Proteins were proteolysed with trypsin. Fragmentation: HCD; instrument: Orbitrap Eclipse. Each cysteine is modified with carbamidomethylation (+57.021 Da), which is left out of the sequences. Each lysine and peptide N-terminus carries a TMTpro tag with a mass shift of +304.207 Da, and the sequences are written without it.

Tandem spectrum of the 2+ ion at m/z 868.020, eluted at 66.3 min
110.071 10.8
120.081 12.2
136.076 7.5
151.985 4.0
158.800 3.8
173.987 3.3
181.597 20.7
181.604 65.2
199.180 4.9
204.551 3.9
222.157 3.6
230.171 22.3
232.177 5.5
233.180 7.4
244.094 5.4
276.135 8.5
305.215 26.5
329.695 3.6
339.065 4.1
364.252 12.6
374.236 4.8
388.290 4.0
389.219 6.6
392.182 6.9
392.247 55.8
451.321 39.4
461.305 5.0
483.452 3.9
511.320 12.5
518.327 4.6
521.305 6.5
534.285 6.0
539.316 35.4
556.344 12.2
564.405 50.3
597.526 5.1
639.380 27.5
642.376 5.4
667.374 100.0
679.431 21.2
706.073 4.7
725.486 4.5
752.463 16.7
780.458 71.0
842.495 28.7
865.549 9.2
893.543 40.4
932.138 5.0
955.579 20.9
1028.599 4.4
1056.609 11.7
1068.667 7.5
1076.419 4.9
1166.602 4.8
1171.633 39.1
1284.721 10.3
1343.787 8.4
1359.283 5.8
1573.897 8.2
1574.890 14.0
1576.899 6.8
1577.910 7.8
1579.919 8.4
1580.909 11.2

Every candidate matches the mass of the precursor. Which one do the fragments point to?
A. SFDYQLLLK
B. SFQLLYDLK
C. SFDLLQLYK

Answer: B (SFQLLYDLK). b and y ions matched: 7 for A, 15 for B and 5 for C.

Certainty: very strong
Assignments: 120.081 immonium F | 136.076 immonium Y | 276.135 FQ internal | 305.215 tag ion | 364.252 a1 | 389.219 FQL internal | 392.182 LYD internal | 392.247 b1 | 451.321 y1 | 511.320 a2 | 521.305 b2-H2O | 539.316 b2 | 564.405 y2 | 639.380 a3 | 667.374 b3 | 679.431 y3 | 752.463 a4 | 780.458 b4 | 842.495 y4 | 865.549 a5 | 893.543 b5 | 955.579 y5 | 1056.609 b6 | 1068.667 y6 | 1171.633 b7 | 1284.721 b8 | 1343.787 y8